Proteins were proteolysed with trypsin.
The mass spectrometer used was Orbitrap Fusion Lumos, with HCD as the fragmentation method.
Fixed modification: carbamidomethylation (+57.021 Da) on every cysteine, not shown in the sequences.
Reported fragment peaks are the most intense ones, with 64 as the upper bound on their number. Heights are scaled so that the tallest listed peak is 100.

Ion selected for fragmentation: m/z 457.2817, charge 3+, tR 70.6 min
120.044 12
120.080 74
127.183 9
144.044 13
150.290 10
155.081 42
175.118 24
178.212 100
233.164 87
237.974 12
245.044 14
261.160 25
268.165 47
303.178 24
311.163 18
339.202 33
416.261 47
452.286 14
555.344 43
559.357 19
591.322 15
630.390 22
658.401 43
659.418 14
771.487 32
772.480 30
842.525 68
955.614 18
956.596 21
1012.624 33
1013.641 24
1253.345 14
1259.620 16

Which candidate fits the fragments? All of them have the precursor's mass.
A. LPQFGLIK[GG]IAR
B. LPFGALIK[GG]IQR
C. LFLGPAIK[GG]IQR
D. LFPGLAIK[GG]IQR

LFPGLAIK[GG]IQR (D).

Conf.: 99%
Ion assignments:
ion	m/z
imm F	120.08
PG internal	155.08
y_1	175.12
a_2	233.16
b_2	261.16
PGL internal	268.17
y_2	303.18
PGLA internal	339.20
y_3	416.26
PGLAI internal	452.29
y_9++	555.34
y_4	658.40
y_5	771.49
y_6	842.53
y_7	955.61
y_8	1012.62